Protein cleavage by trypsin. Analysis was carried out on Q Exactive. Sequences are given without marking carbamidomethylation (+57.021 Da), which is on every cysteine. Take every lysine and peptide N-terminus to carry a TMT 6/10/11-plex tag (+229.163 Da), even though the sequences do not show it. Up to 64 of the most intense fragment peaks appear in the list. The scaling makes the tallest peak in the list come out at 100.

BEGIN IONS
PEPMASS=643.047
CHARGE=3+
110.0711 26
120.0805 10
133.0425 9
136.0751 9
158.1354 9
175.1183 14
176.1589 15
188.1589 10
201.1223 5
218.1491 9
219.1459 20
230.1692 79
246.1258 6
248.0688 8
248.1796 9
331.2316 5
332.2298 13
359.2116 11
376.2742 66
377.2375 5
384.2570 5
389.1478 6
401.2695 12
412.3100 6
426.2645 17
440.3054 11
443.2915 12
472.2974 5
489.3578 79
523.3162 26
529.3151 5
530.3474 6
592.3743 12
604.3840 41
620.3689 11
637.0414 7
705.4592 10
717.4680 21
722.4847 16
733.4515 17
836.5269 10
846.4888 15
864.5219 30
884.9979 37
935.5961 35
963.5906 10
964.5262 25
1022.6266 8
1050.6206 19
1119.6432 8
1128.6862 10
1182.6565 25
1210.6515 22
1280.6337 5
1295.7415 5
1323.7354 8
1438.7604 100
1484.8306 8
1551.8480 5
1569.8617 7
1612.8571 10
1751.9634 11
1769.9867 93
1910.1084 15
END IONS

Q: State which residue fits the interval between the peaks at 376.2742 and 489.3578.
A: The peaks are 113.0836 apart, matching leucine or isoleucine (L/I) with residue mass 113.0841.

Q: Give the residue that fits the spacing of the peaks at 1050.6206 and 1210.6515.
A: The interval measures 160.0309 and matches cysteine (C) with carbamidomethylation, residue mass 160.0306.

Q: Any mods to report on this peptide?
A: No, there is none to report.

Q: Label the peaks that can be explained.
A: 376.2742 [y1]; 489.3578 [y2]; 604.3840 [y3]; 717.4680 [y4]; 964.5262 [y6]; 1484.8306 [y11]; 443.2915 [b2]; 864.5219 [b6]; 963.5906 [b7]; 1050.6206 [b8]; 1210.6515 [b9]; 1323.7354 [b10]; 1438.7604 [b11]; 1551.8480 [b12]; 426.2645 [b2-NH3]; 523.3162 [b3-NH3]; 620.3689 [b4-NH3]; 733.4515 [b5-NH3]; 836.5269 [a6]; 935.5961 [a7]; 1022.6266 [a8]; 1182.6565 [a9]; 1295.7415 [a10]; 637.0414 [prec-H2O+++]; 248.0688 [internal SC]; 389.1478 [internal CLD]; 133.0425 [imm C(cam)]; 230.1692 [whole tag]

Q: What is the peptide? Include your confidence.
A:
1. GRPPLNVSCLDIK - 99%